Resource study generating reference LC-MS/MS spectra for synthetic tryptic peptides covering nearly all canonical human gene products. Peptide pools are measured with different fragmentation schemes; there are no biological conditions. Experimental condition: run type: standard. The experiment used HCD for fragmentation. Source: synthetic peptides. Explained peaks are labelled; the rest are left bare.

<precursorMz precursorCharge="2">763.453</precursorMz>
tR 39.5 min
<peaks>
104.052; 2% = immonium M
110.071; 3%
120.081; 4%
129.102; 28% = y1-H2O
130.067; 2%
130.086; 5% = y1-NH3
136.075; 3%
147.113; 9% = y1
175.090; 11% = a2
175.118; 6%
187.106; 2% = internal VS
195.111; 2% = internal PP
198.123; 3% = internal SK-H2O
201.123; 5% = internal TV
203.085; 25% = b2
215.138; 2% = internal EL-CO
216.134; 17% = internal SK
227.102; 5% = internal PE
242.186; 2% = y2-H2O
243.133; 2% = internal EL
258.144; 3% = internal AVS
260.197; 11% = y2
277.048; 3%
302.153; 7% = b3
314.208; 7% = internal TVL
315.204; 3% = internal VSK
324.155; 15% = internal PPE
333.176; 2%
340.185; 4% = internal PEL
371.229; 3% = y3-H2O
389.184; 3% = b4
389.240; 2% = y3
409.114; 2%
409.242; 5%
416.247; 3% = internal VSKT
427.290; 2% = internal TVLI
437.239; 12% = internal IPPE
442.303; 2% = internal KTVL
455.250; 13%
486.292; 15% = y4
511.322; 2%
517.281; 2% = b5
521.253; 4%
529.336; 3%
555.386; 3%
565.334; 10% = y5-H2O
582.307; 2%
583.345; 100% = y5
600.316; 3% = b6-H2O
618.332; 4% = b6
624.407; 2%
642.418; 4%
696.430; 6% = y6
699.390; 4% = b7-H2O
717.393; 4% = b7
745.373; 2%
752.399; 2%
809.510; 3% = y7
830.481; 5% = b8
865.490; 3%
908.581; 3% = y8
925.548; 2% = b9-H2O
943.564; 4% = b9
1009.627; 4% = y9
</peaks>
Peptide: MAVSKTVLIPPELK
Chance of being right: 0.99
Runners-up: n/a
PTMs: none; Calculated monoisotopic mass: 1524.8949 Da; Share of listed intensity explained: 84%; Bonds covered: 12 of 13; Precursor neutral mass: 1524.891 Da; Stretches of unproven order: M1-A2